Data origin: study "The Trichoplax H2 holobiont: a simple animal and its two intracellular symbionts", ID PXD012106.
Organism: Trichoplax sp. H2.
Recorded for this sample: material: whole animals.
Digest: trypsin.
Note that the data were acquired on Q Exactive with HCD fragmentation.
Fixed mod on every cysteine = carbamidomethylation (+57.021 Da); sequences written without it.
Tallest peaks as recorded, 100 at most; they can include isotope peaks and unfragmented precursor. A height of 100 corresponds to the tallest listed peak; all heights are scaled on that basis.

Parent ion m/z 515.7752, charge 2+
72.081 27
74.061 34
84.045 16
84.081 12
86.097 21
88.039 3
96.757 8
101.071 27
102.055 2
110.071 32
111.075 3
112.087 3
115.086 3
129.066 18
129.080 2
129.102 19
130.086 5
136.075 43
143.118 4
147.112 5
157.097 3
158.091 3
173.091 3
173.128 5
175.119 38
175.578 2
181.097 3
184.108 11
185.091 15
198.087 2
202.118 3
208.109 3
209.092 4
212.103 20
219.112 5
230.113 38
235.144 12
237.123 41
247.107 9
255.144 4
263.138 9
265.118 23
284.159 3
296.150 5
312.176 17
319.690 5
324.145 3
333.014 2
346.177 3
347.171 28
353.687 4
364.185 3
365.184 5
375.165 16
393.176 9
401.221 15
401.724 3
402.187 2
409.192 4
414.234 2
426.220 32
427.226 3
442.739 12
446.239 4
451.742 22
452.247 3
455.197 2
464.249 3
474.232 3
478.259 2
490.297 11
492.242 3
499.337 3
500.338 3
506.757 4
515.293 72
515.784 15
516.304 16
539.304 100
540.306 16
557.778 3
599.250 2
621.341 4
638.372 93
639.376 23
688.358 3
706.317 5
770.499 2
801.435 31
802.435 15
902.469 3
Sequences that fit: {"GATYVINHR": "high, 99%"}
Mods: none
Molecular formula: C45H71N15O13
Precursor mass error: +0.3 ppm
Backbone bonds with an ion: 7 of 8
Neutral mass: 1029.536 Da
Order not fixed by the main ion series: G1-A2
Ions assigned: 175.119 (y1), 312.176 (y2), 426.220 (y3), 539.304 (y4), 638.372 (y5), 319.690 (y5²⁺), 801.435 (y6), 401.221 (y6²⁺), 451.742 (y7²⁺), 129.066 (b2), 230.113 (b3), 393.176 (b4), 492.242 (b5), 158.091 (y1-NH3), 409.192 (y3-NH3), 621.341 (y5-NH3), 442.739 (y7-H2O²⁺), 478.259 (y8-H2O²⁺), 212.103 (b3-H2O), 375.165 (b4-H2O), 474.232 (b5-H2O), 101.071 (a2), 202.118 (a3), 365.184 (a4), 464.249 (a5), 173.091 (int(AT)), 235.144 (int(YV-CO)), 237.123 (int(TY-CO)), 247.107 (int(TY-H2O)), 263.138 (int(YV)), 265.118 (int(TY)), 346.177 (int(TYV-H2O)), 364.185 (int(TYV)), 72.081 (imm V), 74.061 (imm T), 86.097 (imm L/I), 110.071 (imm H), 112.087 (imm R-NH3), 136.075 (imm Y), 111.075 (imm H isotope), 401.724 (y6²⁺ isotope), 427.226 (y3 isotope), 452.247 (y7²⁺ isotope), 540.306 (y4 isotope), 639.376 (y5 isotope), 802.435 (y6 isotope)